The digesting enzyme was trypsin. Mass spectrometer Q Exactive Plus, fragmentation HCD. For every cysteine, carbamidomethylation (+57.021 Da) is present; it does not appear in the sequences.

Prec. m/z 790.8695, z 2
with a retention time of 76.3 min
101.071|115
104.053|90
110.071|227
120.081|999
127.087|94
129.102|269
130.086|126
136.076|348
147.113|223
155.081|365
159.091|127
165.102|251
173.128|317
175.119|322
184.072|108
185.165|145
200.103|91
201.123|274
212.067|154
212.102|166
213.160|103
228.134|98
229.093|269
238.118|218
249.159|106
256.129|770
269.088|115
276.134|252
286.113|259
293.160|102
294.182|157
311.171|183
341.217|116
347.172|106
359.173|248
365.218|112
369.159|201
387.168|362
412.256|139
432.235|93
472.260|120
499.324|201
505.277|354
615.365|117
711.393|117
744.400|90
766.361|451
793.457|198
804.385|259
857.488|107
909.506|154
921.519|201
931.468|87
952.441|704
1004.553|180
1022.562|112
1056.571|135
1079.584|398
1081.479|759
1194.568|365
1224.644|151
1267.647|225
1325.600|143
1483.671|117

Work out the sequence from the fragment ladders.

The precursor m/z of 790.8695 at charge 2+ translates to a neutral mass of 1579.724 Da.

Start at 19.018 (water plus a proton) and follow the y series from the C-terminus:
y1 175.119: +156.101 = R
y3 432.235: +257.116 = maybe A + W, or E + Q; order not shown
y(n) 766.361: +334.126 = a gap, not read here
y(n) 952.441: +186.080 = W
y(n) 1081.479: +129.038 = E
y(n) 1194.568: +113.089 = L/I
y(n) 1325.600: +131.032 = M
y(n) 1483.671: +158.071 = maybe A + S, or G + T; order not shown
Step from the last y ion to MH+: 97.06 = P

b ladder from the N-terminus, baseline proton = 1.007:
b2 155.081: +154.074 = maybe G + P; order not shown
b3 256.129: +101.048 = T
b4 387.168: +131.039 = M

Joining the ladders at b 155.081 and y 1483.671: 57.01 = G

What the steps support is PGTMLEW(334.126 Da)(257.116 Da)R; they leave the rest open. L = Leu or Ile.

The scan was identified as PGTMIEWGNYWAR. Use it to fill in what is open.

GNY weighs 334.128, for the gap of 334.126.
WA weighs 257.116, for the gap of 257.116.
The whole peptide comes to 1579.724 Da, against 1579.724 measured.

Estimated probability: 99%
What each peak is: imm. M 104.053 | a2 127.087 | imm. Y 136.076 | b2 155.081 | imm. W 159.091 | y1 175.119 | a3 228.134 | b3-18 238.118 | b3 256.129 | a4 359.173 | b4-18 369.159 | b4 387.168 | y3 432.235 | y6 766.361 | y7 952.441 | y8 1081.479 | y9 1194.568 | y10 1325.600 | y12 1483.671